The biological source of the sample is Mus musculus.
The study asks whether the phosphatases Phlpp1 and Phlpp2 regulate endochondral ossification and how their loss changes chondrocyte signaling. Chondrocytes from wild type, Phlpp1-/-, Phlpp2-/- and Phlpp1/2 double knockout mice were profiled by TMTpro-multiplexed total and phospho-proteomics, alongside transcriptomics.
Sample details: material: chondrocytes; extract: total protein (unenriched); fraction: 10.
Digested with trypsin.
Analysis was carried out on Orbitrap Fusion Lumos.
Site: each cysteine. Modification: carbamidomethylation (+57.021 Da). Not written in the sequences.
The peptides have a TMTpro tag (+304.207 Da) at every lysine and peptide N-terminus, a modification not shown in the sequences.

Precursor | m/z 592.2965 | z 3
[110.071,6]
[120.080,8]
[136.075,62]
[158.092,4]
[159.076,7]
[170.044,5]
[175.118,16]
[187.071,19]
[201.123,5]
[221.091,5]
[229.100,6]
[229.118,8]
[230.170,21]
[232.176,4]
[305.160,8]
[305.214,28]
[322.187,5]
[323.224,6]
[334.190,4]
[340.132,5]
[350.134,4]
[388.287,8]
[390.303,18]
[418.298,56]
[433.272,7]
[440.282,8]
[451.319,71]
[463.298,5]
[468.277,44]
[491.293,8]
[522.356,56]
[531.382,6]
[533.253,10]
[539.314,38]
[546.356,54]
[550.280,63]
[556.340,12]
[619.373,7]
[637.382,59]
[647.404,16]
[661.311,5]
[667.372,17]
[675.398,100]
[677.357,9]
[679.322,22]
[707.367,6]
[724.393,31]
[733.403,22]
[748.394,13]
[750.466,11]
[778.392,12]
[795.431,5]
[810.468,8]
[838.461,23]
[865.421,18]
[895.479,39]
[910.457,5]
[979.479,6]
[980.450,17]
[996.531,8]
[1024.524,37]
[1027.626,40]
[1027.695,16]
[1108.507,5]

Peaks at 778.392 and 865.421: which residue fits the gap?
Observed difference: 87.029. Matching residue: serine (S). Residue mass: 87.032.

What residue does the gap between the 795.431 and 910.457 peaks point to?
The residue matching the gap of 115.026 is aspartate (D), residue mass 115.027.

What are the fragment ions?
120.080  imm F
136.075  imm Y
158.092  y1-17
175.118  y1
305.160  y2-17
305.214  intact tag
322.187  y2
440.282  a1
468.277  b1
533.253  y4-17
539.314  b2
550.280  y4
661.311  y5-18
667.372  b3
679.322  y5
707.367  b4-17
724.393  b4
778.392  y6
795.431  b5
865.421  y7
910.457  b6
979.479  b7-18
980.450  y8
1108.507  y10

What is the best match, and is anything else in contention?
1. YAQGADSVEPMFR: firm